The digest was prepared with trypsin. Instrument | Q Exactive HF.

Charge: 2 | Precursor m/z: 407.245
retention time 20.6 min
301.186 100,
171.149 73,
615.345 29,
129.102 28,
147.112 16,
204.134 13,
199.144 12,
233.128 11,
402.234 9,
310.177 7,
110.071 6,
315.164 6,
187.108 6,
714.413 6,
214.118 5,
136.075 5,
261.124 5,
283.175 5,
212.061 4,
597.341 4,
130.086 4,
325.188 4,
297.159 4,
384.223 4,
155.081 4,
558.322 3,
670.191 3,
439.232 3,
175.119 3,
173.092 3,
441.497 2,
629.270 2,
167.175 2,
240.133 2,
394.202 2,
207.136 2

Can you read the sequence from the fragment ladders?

Given a precursor m/z of 407.245 and a charge of 2+, the neutral mass equals 812.475 Da.

The y ladder begins at 19.018 (water plus a proton) and is read from the C-terminus:
y1 147.112: +128.094 = K
y2 204.134: +57.022 = G
y3 301.186: +97.052 = P
y4 402.234: +101.048 = T
y? 558.322: +156.088 = a gap that may be R, or G + V (this step gives no order)
y? 615.345: +57.023 = G
y? 714.413: +99.068 = V
The gap from the last y ion to the whole peptide (MH+) is 99.07, which corresponds to V

From these steps alone: VVG[gap 156.088]TPGK.

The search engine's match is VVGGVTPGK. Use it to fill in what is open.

The gap of 156.088 is GV, calculated 156.090.
The peptide's calculated mass is 812.476 Da.

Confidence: confident, 99%
Ion assignments: 301.186 [y3]; 171.149 [a2]; 615.345 [y7]; 129.102 [y1-H2O]; 147.112 [y1]; 204.134 [y2]; 199.144 [b2]; 402.234 [y4]; 315.164 [internal-GGVT]; 187.108 [y2-NH3]; 714.413 [y8]; 214.118 [internal-VGG]; 283.175 [y3-H2O]; 130.086 [y1-NH3]; 384.223 [y4-H2O]; 155.081 [internal-PG]; 558.322 [y6]